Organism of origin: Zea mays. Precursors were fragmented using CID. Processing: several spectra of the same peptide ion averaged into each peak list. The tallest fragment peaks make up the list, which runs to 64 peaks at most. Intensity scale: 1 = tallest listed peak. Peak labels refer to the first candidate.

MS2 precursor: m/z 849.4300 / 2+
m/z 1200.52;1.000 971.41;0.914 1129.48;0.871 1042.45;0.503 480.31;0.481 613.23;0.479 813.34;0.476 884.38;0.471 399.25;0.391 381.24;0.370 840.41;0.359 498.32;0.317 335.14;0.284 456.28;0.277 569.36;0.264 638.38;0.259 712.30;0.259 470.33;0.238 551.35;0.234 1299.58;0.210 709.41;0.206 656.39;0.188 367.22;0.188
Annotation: {"1200.52": "y11", "971.41": "y8", "1129.48": "y10", "1042.45": "y9", "480.31": "b5-H2O", "613.23": "y4", "813.34": "y6", "884.38": "y7", "399.25": "b4", "381.24": "b4-H2O", "840.41": "p-H2O++", "498.32": "b5", "335.14": "y2", "569.36": "b6", "638.38": "b7-H2O", "712.30": "y5", "470.33": "a5", "551.35": "b6-H2O", "1299.58": "y12", "709.41": "b8-H2O", "656.39": "b7"}
Top hit: LLATVASASATVYDC[Carbamidomethyl]R (high)
Monoisotopic mass: 1696.8454 Da | Explained intensity: 95% | Bonds covered: 10 of 15 | Stretches of unproven order: L1-T4, Y13-D14, C15-R16